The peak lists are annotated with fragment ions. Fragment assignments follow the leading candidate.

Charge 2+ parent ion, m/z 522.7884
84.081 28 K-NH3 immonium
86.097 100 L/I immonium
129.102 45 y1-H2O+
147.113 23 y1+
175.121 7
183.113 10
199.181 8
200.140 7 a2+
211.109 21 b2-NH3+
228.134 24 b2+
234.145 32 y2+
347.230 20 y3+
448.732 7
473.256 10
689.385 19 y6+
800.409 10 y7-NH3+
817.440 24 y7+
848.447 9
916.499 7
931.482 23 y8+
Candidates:
1. LNQDQVLSK | 99%
Molecular formula: C44H77N13O16
Monoisotopic mass: 1043.5611 Da
Share of listed intensity explained: 87%
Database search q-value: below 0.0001
Source protein: 50S ribosomal protein L35 (rpmI, A0ACD4BA93)
Order not shown by the fragments: D4-V6

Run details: The analysed material came from Microbacterium sp. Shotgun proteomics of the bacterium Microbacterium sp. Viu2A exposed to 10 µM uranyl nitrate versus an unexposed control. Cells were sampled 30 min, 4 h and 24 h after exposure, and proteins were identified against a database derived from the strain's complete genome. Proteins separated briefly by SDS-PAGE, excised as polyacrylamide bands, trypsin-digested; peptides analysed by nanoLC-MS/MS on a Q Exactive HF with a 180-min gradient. Recorded for this sample: strain: Viu2A. Protein digestion was performed with trypsin. MS instrument: Q Exactive HF.